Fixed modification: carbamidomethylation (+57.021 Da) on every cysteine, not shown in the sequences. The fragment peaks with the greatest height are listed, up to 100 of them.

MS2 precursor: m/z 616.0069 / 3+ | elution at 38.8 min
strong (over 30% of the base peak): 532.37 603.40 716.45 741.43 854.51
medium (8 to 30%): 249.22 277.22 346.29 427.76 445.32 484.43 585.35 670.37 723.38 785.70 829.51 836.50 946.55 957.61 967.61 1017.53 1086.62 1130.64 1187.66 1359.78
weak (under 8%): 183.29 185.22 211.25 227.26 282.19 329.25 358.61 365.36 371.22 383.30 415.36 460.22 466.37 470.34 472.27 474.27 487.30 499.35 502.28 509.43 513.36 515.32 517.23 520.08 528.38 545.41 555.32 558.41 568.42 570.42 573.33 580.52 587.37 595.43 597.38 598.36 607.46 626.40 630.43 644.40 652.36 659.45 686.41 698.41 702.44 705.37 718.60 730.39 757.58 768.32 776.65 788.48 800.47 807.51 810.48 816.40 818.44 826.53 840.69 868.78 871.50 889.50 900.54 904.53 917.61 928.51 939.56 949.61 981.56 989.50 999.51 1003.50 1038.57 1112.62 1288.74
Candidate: unknown
Precursor neutral mass: 1844.999 Da

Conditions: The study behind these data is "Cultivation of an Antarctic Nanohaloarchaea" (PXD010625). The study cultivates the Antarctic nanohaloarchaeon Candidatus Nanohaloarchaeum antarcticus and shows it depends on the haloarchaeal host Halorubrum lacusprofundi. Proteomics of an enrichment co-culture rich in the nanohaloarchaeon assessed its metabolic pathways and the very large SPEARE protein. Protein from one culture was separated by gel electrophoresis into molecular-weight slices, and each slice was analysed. Experimental condition: run type: fraction series; organism: Candidatus Nanohaloarchaeum antarcticus with Halorubrum lacusprofundi (enrichment co-culture); material: cells (whole cell protein extract); extract: SDS-PAGE gel slice, in-gel trypsin digest; fraction: gel slice below 52 kDa. Digestion: trypsin. For these measurements the instrument was Orbitrap Fusion Lumos. Low-resolution MS/MS; allow 0.5 m/z on fragment masses.